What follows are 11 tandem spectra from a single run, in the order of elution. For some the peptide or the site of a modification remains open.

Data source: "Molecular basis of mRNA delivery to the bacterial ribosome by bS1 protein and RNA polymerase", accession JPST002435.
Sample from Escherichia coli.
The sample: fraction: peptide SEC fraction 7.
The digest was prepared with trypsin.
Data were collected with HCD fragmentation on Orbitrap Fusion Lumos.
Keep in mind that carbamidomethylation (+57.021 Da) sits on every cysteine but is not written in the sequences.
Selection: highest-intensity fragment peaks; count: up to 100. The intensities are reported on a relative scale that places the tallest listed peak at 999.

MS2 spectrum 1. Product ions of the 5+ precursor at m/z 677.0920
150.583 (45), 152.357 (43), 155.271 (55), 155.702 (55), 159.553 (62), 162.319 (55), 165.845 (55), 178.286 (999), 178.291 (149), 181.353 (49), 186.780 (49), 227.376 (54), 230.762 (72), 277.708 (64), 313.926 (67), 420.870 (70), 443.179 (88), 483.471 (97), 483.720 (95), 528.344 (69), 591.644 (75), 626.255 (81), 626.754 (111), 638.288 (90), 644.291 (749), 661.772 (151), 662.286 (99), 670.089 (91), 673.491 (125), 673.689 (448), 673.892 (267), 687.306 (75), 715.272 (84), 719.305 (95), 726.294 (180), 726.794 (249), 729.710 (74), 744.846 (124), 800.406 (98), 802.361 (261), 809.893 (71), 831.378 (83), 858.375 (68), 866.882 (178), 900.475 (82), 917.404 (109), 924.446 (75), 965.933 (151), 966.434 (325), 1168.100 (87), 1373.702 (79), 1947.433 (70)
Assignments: y17³⁺ 644.29; prec-NH3⁵⁺ 673.69; y17²⁺ iso1 966.43; prec-NH3⁵⁺ iso1 673.89; y14²⁺ 802.36; b12²⁺ iso1 726.79; b12²⁺ 726.29; y15²⁺ 866.88; b11²⁺ 661.77; y17²⁺ 965.93; prec-H2O⁵⁺ 673.49; y13²⁺ 744.85; b10²⁺ iso1 626.75; y16²⁺ 917.40; y7 800.41; PTED internal 443.18; b10²⁺ 626.26; y18³⁺ 687.31; y15-NH3²⁺ 858.38
Assignment: MAEENKW(+31.99)TDNAEPTEDSSDYHVTTSQHAR
Estimated confidence: very low, 35%

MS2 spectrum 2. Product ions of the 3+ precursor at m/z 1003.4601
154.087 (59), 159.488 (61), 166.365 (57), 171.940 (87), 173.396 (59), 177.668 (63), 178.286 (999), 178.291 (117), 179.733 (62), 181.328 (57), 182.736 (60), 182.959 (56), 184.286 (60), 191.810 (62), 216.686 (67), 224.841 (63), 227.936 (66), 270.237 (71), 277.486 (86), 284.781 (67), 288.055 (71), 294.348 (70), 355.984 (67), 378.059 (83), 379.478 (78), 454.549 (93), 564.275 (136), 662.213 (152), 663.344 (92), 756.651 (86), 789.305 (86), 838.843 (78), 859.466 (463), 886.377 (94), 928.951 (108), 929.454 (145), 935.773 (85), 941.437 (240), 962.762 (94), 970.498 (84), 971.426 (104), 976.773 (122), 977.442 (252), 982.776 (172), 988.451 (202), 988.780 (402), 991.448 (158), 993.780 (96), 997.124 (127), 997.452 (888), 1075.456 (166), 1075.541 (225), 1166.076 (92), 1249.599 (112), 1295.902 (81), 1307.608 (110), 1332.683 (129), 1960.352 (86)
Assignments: prec-H2O³⁺ 997.45; y9 859.47; y26³⁺ 941.44; y11 1075.54; b19²⁺ 1075.46; b6 662.21; y18²⁺ iso1 929.45; y6 564.28; y14 1332.68; y24²⁺ 1307.61; y18²⁺ 928.95; y7 663.34; b13²⁺ 789.31; y10-H2O 970.50; b14²⁺ 838.84
Assignment: GEAHDQEFTIHCQVSGLSEPVVGTGSSR with an aluminium ion in place of three protons (+23.958 Da) (unlocalised)
Estimated confidence: low, 40%

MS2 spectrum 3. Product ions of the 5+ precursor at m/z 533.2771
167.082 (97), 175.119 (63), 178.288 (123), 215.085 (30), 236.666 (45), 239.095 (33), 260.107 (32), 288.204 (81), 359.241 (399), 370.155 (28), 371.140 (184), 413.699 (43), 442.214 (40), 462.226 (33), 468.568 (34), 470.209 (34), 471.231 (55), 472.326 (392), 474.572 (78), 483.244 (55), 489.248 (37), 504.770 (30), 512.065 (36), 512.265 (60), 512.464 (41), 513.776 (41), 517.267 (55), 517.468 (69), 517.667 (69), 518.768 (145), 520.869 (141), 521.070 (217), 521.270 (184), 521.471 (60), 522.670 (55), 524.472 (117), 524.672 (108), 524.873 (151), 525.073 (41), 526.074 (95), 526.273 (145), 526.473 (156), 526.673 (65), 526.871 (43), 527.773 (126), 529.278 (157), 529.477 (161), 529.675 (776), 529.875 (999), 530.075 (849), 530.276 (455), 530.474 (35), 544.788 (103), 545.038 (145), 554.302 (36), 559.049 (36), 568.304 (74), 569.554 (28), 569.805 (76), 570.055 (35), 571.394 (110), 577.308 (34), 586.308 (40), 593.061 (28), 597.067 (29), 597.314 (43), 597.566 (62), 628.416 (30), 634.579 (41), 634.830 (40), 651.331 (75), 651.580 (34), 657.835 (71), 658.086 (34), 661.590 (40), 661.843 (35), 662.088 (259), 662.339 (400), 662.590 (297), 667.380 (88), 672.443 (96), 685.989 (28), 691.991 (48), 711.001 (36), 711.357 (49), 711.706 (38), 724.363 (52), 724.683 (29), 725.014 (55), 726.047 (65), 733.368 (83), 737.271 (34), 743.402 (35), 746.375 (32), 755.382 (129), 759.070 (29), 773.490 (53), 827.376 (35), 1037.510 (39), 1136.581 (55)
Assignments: prec-NH3⁵⁺ 529.88; prec-NH3⁵⁺ iso1 530.08; prec-H2O⁵⁺ 529.68; prec-NH3⁵⁺ iso2 530.28; y3 359.24; y4 472.33; b3-NH3 371.14; b10-H2O²⁺ 518.77; y13²⁺ 755.38; b10²⁺ 527.77; y5 571.39; y6 672.44; y2 288.20; b11-H2O²⁺ 568.30; y20³⁺ 726.05; y1 175.12; b11-NH3 1136.58; b9²⁺ 471.23; y7 773.49; b7-H2O 711.36; y4²⁺ 236.67; b8-H2O²⁺ 413.70; b10-NH3 1037.51; prec-NH3⁵⁺ iso3 530.47; b8-NH3 827.38; b11²⁺ 577.31; PE(+23.96)ENDK internal 737.27; b4-NH3 470.21; b9-H2O²⁺ 462.23; b2 260.11; y13-H2O²⁺ 746.38; y21³⁺ 759.07; b3-H2O 370.16
Assignment: QMQVGGKDPLVPEENDKTTVIALR plus an aluminium ion in place of three protons (+23.958 Da), site not determined
Estimated confidence: high, 90%

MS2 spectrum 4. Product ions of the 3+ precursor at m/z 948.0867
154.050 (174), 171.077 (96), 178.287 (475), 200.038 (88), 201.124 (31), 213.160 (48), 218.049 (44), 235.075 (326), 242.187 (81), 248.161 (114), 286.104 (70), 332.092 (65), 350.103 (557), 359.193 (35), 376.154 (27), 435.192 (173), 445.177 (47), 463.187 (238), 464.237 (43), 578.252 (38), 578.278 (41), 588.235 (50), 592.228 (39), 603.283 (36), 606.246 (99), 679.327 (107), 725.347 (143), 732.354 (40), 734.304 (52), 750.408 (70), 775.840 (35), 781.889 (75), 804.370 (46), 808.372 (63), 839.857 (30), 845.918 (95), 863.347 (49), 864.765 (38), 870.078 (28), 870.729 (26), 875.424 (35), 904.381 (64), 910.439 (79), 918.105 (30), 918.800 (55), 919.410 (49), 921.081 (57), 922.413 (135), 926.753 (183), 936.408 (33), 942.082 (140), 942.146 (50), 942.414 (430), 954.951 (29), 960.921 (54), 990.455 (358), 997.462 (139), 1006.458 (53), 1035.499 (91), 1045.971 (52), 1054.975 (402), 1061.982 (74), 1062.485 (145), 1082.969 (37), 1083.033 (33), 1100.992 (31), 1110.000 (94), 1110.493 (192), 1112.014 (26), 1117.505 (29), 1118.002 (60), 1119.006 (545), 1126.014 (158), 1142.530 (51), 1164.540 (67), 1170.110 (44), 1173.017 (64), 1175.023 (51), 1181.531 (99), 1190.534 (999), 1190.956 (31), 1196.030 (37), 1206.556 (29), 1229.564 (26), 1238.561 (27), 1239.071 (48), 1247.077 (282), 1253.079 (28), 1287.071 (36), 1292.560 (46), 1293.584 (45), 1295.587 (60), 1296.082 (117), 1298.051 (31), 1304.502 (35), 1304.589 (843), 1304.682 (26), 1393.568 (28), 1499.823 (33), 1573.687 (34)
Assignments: y19²⁺ 1190.53; y21²⁺ 1304.59; b3 350.10; y18²⁺ 1119.01; prec-NH3³⁺ 942.41; y17²⁺ 1054.98; y16²⁺ 990.46; b2 235.08; y20²⁺ 1247.08; b4 463.19; y18-NH3²⁺ 1110.49; prec-CH4SO³⁺ 926.75; a4 435.19; y12²⁺ 725.35; prec-H2O³⁺ 942.08; y8 922.41; y21-NH3²⁺ 1296.08; y2 248.16; y6 679.33; y19-H2O²⁺ 1181.53; b5 606.25; b2-CH4SO 171.08; y14²⁺ 845.92; y18-H2O²⁺ 1110.00; y9 1035.50; y15²⁺ 910.44; y13²⁺ 781.89; b3-CH4SO 286.10; y10 1164.54; b3-H2O 332.09; b14²⁺ 904.38; y7 808.37; y21-H2O²⁺ 1295.59; b15²⁺ 960.92; b6 734.30; y17-H2O²⁺ 1045.97; b5-H2O 588.24; b7 863.35; y20-NH3²⁺ iso1 1239.07; b4-H2O 445.18; y11 1293.58; y4 464.24; y5 578.28; a5 578.25; y3-H2O 359.19; b21²⁺ 1298.05; b13²⁺ 839.86; b11 1393.57; y20-NH3²⁺ 1238.56; M(+15.99)DL internal 376.15
Assignment: SM(+15.99)DLE(+14.02)QECEQLREELNETNSETK
Estimated confidence: high, 90%
PTMs: oxidation on M2 and methylation on E5
Formula: C112H184N32O50S2
Order not fixed by the main ion series: S1-M2, S20-E21, T22-K23

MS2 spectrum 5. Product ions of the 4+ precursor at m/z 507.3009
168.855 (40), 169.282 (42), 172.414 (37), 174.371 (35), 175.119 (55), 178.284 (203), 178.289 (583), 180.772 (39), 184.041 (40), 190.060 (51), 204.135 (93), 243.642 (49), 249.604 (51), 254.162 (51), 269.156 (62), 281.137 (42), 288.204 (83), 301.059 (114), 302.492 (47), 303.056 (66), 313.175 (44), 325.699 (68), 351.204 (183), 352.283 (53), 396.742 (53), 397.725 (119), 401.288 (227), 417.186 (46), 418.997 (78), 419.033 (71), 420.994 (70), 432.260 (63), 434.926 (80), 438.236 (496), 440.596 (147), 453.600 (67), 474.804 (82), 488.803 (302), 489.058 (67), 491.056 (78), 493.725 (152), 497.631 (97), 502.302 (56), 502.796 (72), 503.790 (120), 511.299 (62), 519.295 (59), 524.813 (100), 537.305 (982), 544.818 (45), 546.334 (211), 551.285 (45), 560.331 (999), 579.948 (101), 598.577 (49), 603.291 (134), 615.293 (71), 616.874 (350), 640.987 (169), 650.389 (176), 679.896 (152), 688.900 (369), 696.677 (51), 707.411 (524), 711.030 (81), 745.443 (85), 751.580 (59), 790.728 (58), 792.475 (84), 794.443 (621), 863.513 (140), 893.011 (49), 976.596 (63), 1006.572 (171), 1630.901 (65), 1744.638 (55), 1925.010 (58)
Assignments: b10²⁺ 560.33; y5 537.31; y8 794.44; y7 707.41; y4 438.24; b13²⁺ 688.90; b11²⁺ 616.87; b9²⁺ 488.80; y3 351.20; y6 650.39; b13-H2O²⁺ 679.90; b12³⁺ 440.60; y8²⁺ 397.73; y2 204.14; b14²⁺ 745.44; b7 792.48; prec-H2O⁴⁺ 502.80; y6²⁺ 325.70; b9 976.60; b4 511.30; y5²⁺ 269.16; y5-H2O 519.30; b7²⁺ 396.74; b2 254.16
Assignment: RPKEPAILAE(+14.02)ISGIVSFGK
Estimated confidence: high, 85%
Runners-up: RPKEPAIALE(+14.02)ISGIVSFGK (very low, 5%)
These differ by one swap of neighbours.
PTMs: methylation on E10
Formula: C93H156N24O26
Order not fixed by the main ion series: R1-P2, K3-E4, P5-I7, L8-A9, G18-K19

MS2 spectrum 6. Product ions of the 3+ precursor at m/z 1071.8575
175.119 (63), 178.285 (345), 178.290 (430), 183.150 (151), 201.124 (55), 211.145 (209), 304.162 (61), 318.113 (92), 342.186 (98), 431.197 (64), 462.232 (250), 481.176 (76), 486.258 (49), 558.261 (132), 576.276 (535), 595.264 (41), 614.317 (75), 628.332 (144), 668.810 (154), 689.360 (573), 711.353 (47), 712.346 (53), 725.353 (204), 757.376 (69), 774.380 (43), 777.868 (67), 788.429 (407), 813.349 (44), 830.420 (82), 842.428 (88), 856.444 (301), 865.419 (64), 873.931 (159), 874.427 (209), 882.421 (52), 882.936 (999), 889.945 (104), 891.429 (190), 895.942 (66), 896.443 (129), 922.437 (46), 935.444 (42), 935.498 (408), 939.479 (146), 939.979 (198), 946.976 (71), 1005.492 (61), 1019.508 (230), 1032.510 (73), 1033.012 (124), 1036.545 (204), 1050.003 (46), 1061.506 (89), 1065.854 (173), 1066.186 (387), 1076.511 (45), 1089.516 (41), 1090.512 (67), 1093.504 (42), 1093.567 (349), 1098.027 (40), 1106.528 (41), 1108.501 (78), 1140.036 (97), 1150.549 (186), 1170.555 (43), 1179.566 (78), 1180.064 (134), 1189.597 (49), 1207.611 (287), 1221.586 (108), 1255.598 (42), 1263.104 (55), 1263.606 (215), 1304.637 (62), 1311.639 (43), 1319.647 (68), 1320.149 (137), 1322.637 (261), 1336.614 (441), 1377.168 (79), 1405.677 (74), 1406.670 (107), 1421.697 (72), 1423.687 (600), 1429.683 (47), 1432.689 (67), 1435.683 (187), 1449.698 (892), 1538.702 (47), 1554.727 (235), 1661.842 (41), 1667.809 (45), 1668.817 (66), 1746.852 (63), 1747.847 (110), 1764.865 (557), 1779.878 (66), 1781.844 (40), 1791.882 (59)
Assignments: y16²⁺ 882.94; b12 1449.70; y13 1423.69; y6 689.36; y16 1764.87; y5 576.28; b11 1336.61; y8 935.50; y7 788.43; prec-NH3³⁺ 1066.19; y10 1093.57; b7 856.44; y11 1207.61; y12 1322.64; y4 462.23; y14 1554.73; b8 1019.51; y16-NH3²⁺ 874.43; IP internal 211.15; b12²⁺ 725.35; y9 1036.55; y17²⁺ iso1 939.98; b9 1150.55; prec-H2O³⁺ 1065.85; y16-H2O²⁺ 873.93; b11²⁺ 668.81; IP-CO internal 183.15; y17²⁺ 939.48; b23²⁺ iso1 1320.15; y21²⁺ iso1 1180.06; y5-H2O 558.26; b15²⁺ iso1 896.44; y19²⁺ iso1 1033.01; y16-NH3 1747.85; y13-NH3 1406.67; PLM internal 342.19; b20²⁺ 1140.04; MGE internal 318.11; b14²⁺ 830.42; y21²⁺ 1179.57; YMGE internal 481.18; b5 614.32; y13-H2O 1405.68; y19²⁺ 1032.51; a12 1421.70; b6 757.38; b23²⁺ 1319.65; y14²⁺ 777.87; y15 iso1 1668.82; b15²⁺ 895.94; MGEI internal 431.20; y1 175.12; y16-H2O 1746.85; y12-H2O 1304.64; y2 304.16; a2 201.12; b22²⁺ 1263.10; y13²⁺ 712.35; y11-H2O 1189.60; b4 486.26; y15 1667.81; y21-H2O²⁺ 1170.56; b19²⁺ 1089.52; y20²⁺ 1098.03
Assignment: DIKEQE(+14.02)VYMGEIPLMTDNGTFVINGTER
Estimated confidence: moderate, 70%
Runners-up: DIKE(+14.02)QEVYMGEIPLMTDNGTFVINGTER (very low, 10%)
Localization is not certain.

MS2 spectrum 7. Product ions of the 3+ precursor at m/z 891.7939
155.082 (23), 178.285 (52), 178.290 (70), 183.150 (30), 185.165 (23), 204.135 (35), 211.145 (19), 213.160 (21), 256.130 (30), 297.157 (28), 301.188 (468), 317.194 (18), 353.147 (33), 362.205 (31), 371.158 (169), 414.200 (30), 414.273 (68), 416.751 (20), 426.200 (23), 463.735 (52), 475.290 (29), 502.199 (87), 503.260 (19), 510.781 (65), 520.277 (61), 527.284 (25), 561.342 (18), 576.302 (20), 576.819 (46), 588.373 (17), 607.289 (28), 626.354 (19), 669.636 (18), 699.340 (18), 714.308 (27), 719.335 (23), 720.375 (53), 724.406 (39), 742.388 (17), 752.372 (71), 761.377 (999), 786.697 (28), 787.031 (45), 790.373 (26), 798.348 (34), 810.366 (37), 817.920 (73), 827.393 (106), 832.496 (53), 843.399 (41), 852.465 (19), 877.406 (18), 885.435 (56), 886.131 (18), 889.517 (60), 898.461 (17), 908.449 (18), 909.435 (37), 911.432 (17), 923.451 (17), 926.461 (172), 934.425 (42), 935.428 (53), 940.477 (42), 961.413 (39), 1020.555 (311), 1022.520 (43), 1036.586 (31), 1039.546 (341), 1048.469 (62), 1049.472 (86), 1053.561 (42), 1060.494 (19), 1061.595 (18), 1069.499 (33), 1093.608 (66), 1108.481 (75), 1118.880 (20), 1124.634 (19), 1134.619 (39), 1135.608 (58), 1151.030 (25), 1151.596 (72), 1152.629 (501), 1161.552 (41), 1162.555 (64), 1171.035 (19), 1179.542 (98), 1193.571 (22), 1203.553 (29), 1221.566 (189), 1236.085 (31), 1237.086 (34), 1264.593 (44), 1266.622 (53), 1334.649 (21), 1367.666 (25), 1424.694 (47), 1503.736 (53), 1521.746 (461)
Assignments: -
Assignment: unidentified

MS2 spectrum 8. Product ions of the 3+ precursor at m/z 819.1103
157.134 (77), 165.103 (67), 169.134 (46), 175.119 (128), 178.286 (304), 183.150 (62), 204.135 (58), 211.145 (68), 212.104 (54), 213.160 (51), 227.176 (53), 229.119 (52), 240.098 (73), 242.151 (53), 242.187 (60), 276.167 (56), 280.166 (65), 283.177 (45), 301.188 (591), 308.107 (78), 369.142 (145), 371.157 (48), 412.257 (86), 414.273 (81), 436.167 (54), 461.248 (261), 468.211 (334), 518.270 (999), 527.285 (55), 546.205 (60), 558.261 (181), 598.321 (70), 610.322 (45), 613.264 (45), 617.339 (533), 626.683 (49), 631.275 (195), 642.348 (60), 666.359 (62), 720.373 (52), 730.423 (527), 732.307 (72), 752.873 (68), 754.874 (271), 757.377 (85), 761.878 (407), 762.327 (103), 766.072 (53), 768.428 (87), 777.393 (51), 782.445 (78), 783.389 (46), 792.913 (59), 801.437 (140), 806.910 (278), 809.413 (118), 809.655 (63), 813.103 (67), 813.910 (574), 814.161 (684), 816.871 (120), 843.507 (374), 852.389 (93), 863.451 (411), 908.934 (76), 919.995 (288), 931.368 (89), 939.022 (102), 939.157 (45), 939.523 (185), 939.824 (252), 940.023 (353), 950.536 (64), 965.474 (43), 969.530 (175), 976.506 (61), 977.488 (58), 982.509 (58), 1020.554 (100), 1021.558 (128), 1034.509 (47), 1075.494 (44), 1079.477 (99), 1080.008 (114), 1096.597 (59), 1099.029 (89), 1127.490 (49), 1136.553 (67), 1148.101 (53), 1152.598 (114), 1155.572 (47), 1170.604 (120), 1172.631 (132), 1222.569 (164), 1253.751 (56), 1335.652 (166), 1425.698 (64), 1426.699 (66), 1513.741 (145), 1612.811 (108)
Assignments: -
Assignment: unknown

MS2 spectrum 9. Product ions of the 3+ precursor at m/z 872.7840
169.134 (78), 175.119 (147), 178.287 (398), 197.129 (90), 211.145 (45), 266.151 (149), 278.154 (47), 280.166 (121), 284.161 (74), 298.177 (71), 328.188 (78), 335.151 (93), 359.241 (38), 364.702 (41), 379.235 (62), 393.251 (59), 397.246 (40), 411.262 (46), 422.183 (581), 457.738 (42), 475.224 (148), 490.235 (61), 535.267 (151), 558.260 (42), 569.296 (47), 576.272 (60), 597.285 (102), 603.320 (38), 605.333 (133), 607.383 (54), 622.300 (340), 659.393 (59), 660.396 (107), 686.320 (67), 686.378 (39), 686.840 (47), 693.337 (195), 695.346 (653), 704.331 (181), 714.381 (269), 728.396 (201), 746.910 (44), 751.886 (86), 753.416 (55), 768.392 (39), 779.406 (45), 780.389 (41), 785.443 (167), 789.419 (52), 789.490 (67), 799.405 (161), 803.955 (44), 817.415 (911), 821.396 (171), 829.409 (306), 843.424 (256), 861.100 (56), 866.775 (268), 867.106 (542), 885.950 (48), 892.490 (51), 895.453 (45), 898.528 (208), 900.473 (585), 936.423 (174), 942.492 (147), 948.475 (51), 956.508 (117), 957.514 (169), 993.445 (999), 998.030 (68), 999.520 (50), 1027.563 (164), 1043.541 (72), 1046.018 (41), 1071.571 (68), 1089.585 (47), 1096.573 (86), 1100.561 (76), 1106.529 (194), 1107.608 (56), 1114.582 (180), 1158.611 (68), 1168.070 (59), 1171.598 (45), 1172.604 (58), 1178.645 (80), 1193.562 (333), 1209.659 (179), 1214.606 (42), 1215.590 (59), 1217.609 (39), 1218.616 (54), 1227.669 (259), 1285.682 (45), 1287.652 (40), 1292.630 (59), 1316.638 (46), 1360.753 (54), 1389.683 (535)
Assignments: prec-NH3³⁺ 867.11; prec-H2O³⁺ 866.78; y7 843.42; b8 898.53; y6 728.40; y10 1114.58; b7 785.44; b9 1027.56; y1 175.12; y8 956.51; y10-H2O 1096.57; b10 1158.61; b14²⁺ 780.39; y6²⁺ 364.70; b11 1287.65; b6 686.38; y3 359.24
Assignment: TDLDKLVIEMETNGTIDPE(+14.02)EAIR
Estimated confidence: low, 40%
Runners-up: TDLDKLVIEMETNGTIDPEE(+14.02)AIR (low, 40%)
Localization is not certain.

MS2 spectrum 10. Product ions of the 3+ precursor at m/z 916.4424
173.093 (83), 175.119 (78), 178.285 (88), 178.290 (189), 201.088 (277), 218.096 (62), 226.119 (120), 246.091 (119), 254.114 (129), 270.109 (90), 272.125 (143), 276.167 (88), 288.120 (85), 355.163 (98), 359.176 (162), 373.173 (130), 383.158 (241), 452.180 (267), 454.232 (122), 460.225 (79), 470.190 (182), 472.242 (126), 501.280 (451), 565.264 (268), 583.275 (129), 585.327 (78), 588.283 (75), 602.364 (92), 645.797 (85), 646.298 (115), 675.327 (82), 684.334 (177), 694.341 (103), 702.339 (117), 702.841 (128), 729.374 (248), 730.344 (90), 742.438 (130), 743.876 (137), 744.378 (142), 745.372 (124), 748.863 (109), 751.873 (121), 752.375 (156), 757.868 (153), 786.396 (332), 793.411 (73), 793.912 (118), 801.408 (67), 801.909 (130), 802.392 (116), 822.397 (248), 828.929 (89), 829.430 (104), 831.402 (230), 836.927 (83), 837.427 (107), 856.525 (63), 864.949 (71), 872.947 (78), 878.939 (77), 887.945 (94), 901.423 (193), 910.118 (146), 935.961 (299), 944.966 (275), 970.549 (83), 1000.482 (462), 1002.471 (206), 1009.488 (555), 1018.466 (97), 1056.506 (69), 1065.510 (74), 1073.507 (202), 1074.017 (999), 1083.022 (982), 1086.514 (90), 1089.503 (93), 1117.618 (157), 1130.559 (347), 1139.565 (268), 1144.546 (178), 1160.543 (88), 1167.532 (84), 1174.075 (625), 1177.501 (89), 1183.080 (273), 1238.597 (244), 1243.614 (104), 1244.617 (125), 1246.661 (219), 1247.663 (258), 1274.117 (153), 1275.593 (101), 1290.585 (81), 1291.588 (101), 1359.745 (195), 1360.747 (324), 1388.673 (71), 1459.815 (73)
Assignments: y18-H2O²⁺ 1074.02; y18²⁺ 1083.02; y20²⁺ 1174.08; y17²⁺ 1009.49; y17-H2O²⁺ 1000.48; y19-H2O²⁺ 1130.56; y16-H2O²⁺ 935.96; b2 201.09; y16²⁺ 944.97; b6-H2O 565.26; y19²⁺ 1139.57; b5-H2O 452.18; y14-H2O²⁺ 822.40; y21²⁺ 1238.60; b4-H2O 383.16; y14²⁺ 831.40; b5 470.19; y12²⁺ 684.33; y22²⁺ 1274.12; y13²⁺ 757.87; b3 272.13; b3-H2O 254.11; b6 583.28; y13-H2O²⁺ 748.86; y15²⁺ 887.95; y6 602.36; b7 730.34; AES(-18.01) internal 270.11; b10 1086.51; a2 173.09; y12-H2O²⁺ 675.33; y1 175.12; y15-H2O²⁺ 878.94
Assignment: EAAES(-18.01)LFENLFFSEDRYDLSAVGR
Estimated confidence: low, 55%
Runners-up: EAAE(-18.01)SLFENLFFSEDRYDLSAVGR (very low, 5%); EAAESLFENLFFSED(-18.01)RYDLSAVGR (very low, 5%); EAAESLFENLFFSEDRYD(-18.01)LSAVGR (very low, 5%)
Localization is not certain.

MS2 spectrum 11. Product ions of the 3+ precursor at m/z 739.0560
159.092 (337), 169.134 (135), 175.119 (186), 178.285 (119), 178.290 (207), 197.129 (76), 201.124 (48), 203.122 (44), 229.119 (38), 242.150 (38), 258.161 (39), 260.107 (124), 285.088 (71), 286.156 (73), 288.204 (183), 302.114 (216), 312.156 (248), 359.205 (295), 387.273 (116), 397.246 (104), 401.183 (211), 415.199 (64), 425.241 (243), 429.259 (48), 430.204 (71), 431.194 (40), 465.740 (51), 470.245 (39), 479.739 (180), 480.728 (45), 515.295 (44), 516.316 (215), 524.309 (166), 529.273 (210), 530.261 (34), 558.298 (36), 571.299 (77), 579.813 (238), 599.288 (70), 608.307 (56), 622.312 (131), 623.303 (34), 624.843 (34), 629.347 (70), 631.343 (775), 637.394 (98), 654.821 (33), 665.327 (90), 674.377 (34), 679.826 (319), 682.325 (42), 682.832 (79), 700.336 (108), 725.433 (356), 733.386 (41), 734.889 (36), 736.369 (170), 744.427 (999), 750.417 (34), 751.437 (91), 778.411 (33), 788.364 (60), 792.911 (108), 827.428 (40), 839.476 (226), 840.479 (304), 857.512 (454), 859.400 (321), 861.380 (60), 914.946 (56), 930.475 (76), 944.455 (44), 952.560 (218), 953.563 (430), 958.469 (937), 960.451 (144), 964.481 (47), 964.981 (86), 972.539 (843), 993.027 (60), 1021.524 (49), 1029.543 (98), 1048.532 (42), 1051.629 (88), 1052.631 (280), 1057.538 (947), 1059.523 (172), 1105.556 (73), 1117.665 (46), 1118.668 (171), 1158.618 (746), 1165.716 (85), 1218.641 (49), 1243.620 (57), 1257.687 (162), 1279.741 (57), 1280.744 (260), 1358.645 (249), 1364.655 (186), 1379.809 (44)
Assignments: y6 744.43; b9 1057.54; b8 958.47; y8 972.54; y5 631.34; y9 1158.62; y7 857.51; Imm-W 159.09; b7 859.40; b11²⁺ 679.83; y7-NH3 840.48; b11 1358.65; y9²⁺ 579.81; WD internal 302.11; y4 516.32; VWD internal 401.18; b9²⁺ 529.27; y1 175.12; y2 288.20; b8²⁺ 479.74; b12²⁺ 736.37; y10 1257.69; b10²⁺ 622.31; y3 387.27; b13²⁺ 792.91; a9 1029.54; b16²⁺ iso1 964.98; y9-NH3²⁺ 571.30; a8 930.48; VW internal 286.16; b7²⁺ 430.20; y10²⁺ 629.35; WDI internal 415.20; y16²⁺ 993.03; b6 788.36; b10 1243.62; b15²⁺ 914.95; DI-CO internal 201.12; y7²⁺ 429.26; b16²⁺ 964.48; a2 203.12; prec-NH3³⁺ 733.39; VW-CO internal 258.16; DI internal 229.12
Assignment: MVE(+14.02)REEAVVWDILDEVIR
Estimated confidence: very low, 25%
Runners-up: MVERE(+14.02)EAVVWDILDEVIR (very low, 25%); MVEREE(+14.02)AVVWDILDEVIR (very low, 25%); MVER(+14.02)EEAVVWDILDEVIR (very low, 10%)
Localization is not certain.